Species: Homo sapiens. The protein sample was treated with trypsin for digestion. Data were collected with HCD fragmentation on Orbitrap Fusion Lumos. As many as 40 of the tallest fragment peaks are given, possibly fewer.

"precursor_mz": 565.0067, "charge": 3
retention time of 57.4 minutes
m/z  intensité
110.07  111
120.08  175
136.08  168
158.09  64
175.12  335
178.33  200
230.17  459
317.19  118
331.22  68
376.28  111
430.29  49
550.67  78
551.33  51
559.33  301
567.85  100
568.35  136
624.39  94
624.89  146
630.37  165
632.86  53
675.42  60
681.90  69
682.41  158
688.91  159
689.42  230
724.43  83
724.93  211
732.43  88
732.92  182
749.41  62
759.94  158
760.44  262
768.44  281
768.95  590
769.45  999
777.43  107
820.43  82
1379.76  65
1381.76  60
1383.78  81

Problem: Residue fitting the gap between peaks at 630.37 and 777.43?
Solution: Observed difference: 147.06. Matching residue: phenylalanine (F). Residue mass: 147.07.

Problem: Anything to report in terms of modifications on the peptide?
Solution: Yes, modified as follows: a TMT 6/10/11-plex tag on the N-terminus and a TMT 6/10/11-plex tag on K7.

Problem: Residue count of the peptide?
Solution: The peptide is 11 residues long.

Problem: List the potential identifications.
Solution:
* [+229.1629]-TVEAFLK[+229.1629]EAAR - firm

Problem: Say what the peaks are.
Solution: 230.17 tag ion, 175.12 y1, 559.33 b3, 760.44 b10++ 13C, 689.42 b8++ 13C, 120.08 immonium F, 630.37 b4, 688.91 b8++, 759.94 b10++, 568.35 y8++ 13C, 317.19 y3, 777.43 b5, 567.85 y8++, 624.39 b7++, 724.43 b9++, 681.90 y10++, 331.22 b1, 158.09 y1-NH3, 430.29 b2

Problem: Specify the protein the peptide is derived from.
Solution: Translation initiation factor eIF2B subunit beta (EIF2B2, P49770), residues 173 to 183.

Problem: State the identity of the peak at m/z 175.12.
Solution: m/z 175.12 represents y1, namely the last residue (R), charge 1+.

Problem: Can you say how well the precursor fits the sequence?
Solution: The theoretical m/z is 565.0065, which gives an error of +0.4 ppm.